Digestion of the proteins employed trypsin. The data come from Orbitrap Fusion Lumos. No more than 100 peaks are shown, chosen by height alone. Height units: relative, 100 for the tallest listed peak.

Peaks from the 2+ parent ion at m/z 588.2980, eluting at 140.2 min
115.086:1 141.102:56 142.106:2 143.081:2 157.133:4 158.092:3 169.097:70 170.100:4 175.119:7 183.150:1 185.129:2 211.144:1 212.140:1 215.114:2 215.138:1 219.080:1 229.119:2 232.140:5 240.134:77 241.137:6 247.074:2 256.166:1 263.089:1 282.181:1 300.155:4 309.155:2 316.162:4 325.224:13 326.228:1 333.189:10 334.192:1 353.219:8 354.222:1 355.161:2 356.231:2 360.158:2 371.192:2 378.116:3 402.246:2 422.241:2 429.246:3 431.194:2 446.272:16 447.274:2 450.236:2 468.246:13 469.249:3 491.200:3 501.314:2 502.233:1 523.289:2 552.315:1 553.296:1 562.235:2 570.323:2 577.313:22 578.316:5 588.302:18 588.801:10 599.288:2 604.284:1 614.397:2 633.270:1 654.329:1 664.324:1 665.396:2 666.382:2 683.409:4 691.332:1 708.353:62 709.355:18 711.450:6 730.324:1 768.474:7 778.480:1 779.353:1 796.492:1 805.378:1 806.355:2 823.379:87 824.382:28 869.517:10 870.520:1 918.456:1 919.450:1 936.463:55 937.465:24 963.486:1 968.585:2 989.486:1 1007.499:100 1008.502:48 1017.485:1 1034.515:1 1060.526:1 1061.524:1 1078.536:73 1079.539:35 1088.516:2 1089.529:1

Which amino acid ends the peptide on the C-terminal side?
Arginine, symbol R.

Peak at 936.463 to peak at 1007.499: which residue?
Observed difference: 71.036. Matching residue: alanine (A). Residue mass: 71.037.

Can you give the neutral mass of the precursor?
M = (m/z − 1.00728) × 2 = 1174.581 Da.

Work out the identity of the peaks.
1007.499 → y9+
823.379 → y7+
240.134 → b3+
1078.536 → y10+
169.097 → b2+
708.353 → y6+
141.102 → a2+
936.463 → y8+
1008.502 → y9+ isotope
1079.539 → y10+ isotope
824.382 → y7+ isotope
937.465 → y8+ isotope
577.313 → y5+
709.355 → y6+ isotope
588.302 → p++
446.272 → y4+
325.224 → a4+
468.246 → b5+
333.189 → y3+
588.801 → p++ isotope
353.219 → b4+
175.119 → y1+
241.137 → b3+ isotope
232.140 → y2+
578.316 → y5+ isotope
300.155 → int ALD
316.162 → y3-NH3+
170.100 → b2+ isotope
157.133 → int AL-CO
378.116 → int DMM
469.249 → b5+ isotope
491.200 → int LDMM
429.246 → y4-NH3+
158.092 → y1-NH3+
447.274 → y4+ isotope
142.106 → a2+ isotope
450.236 → b5-H2O+
371.192 → int AALD
360.158 → int LDM
599.288 → b6+
806.355 → y7-NH3+
185.129 → int AL
247.074 → int DM
215.114 → y2-NH3+
143.081 → int AA
431.194 → int ALDM
229.119 → int LD
730.324 → b7+
918.456 → y8-H2O+
326.228 → a4+ isotope
691.332 → y6-NH3+
989.486 → y9-H2O+
1061.524 → y10-H2O+ isotope
212.140 → a3+
115.086 → int AA-CO
219.080 → int DM-CO
263.089 → int MM
354.222 → b4+ isotope
334.192 → y3+ isotope
1060.526 → y10-H2O+
256.166 → int AAL
215.138 → int LT

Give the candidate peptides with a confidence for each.
PAALDMMLTGR
Confidence: 99%

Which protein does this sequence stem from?
Trifunctional enzyme subunit alpha, mitochondrial (HADHA, P40939), residues 195 to 205.